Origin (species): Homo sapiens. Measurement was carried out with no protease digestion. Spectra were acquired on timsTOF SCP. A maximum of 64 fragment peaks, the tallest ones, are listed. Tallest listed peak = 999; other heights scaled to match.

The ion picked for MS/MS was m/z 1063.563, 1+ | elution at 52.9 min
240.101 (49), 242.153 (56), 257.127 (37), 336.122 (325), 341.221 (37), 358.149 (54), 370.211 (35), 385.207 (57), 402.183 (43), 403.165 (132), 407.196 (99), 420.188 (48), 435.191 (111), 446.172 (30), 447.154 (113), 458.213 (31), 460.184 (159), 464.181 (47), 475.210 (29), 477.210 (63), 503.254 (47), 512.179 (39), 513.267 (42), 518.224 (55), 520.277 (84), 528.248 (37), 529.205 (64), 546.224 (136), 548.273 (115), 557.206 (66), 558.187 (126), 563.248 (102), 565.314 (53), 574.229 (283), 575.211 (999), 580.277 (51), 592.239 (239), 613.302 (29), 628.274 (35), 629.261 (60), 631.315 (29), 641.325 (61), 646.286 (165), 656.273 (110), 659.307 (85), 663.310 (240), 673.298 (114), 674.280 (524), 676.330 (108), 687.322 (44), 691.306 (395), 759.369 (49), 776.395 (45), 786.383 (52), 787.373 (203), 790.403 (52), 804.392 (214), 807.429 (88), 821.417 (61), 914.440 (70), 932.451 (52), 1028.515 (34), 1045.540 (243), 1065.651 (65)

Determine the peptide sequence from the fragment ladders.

For precursor m/z 1063.563 and charge 1+: neutral mass 1062.556 Da.

b series read N-terminus first; origin at a proton (1.007):
b2 257.127: +256.120 = maybe Q + Q
b3 420.188: +163.061 = Y
b4 477.210: +57.022 = G
b5 592.239: +115.029 = D
b6 691.306: +99.067 = V
b7 804.392: +113.086 = L/I
b8 932.451: +128.059 = Q
Between the last b ion and the whole peptide (MH+ - H2O): 113.10 = L/I

So far the sequence reads [256.120 Da]YGDVLQL, with masses in place of the unread parts. L is written for L/I.

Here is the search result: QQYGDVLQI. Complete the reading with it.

QQ weighs 256.117, for the gap of 256.120.
The peptide's calculated mass is 1062.535 Da.

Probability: 99%
Fragment assignments: 242.15 [y2-H2O]; 257.13 [b2]; 336.12 [internal YGD]; 341.22 [internal VLQ]; 385.21 [internal GDVL]; 420.19 [b3]; 435.19 [internal YGDV]; 460.18 [b4-NH3]; 464.18 [internal QYGD]; 477.21 [b4]; 574.23 [b5-H2O]; 575.21 [b5-NH3]; 592.24 [b5]; 663.31 [a6]; 673.30 [b6-H2O]; 674.28 [b6-NH3]; 691.31 [b6]; 776.40 [a7]; 786.38 [b7-H2O]; 787.37 [b7-NH3]; 790.40 [y7-NH3]; 804.39 [b7]; 807.43 [y7]; 914.44 [b8-H2O]; 932.45 [b8]; 1045.54 [prec-H2O]